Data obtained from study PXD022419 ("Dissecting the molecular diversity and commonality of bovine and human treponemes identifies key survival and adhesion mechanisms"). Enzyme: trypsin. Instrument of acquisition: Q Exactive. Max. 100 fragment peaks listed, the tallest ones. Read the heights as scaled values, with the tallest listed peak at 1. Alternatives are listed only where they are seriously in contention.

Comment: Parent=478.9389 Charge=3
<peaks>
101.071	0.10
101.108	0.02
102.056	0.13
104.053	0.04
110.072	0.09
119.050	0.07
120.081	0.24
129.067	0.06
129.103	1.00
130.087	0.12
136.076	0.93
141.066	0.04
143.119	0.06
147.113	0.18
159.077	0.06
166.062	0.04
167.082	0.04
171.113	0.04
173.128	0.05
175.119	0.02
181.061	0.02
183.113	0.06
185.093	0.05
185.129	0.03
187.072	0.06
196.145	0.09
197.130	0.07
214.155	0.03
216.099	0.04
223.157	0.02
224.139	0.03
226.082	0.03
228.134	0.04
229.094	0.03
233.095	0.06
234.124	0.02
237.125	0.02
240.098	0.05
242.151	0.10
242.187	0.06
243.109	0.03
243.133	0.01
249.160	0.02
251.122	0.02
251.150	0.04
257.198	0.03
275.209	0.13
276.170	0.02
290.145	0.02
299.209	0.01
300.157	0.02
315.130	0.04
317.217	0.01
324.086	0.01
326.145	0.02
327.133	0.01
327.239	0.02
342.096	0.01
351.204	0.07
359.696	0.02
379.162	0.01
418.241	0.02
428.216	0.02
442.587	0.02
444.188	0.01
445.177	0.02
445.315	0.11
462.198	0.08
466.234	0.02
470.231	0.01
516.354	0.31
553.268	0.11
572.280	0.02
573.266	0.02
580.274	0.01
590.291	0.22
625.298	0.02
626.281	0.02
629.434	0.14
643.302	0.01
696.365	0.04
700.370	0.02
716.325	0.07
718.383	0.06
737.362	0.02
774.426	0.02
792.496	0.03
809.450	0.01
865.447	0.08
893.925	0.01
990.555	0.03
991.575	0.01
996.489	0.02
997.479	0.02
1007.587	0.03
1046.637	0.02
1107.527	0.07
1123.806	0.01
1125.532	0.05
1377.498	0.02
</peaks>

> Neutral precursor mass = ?
Neutral mass = 3 × (m/z − 1.00728) = 1433.795 Da.

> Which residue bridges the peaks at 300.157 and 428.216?
Between the peaks lies a gap of 128.059, matching glutamine (Q), for which the residue mass is 128.059.

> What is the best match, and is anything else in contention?
LGEQNTYIAGLKK
How sure: 0.99

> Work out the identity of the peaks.
101.071 -> imm. Q; 101.108 -> imm. K; 102.056 -> imm. E; 129.103 -> y1-H2O; 130.087 -> y1-NH3; 136.076 -> imm. Y; 143.119 -> a2; 147.113 -> y1; 171.113 -> b2; 223.157 -> y4++; 242.151 -> int IAG; 257.198 -> y2-H2O; 275.209 -> y2; 299.209 -> int GLK; 300.157 -> b3; 315.130 -> int GEQ; 379.162 -> int NTY; 428.216 -> b4; 445.315 -> y4; 516.354 -> y5; 625.298 -> b6-H2O; 626.281 -> b6-NH3; 629.434 -> y6; 643.302 -> b6; 792.496 -> y7; 990.555 -> y9-NH3; 1007.587 -> y9
Apparently also in the isolation window: LNNEDSIEMFKGDRDK (4+), giving 228.134 -> b2; 418.241 -> y3; 590.291 -> y5; 718.383 -> y6; 996.489 -> y8; 1125.532 -> y9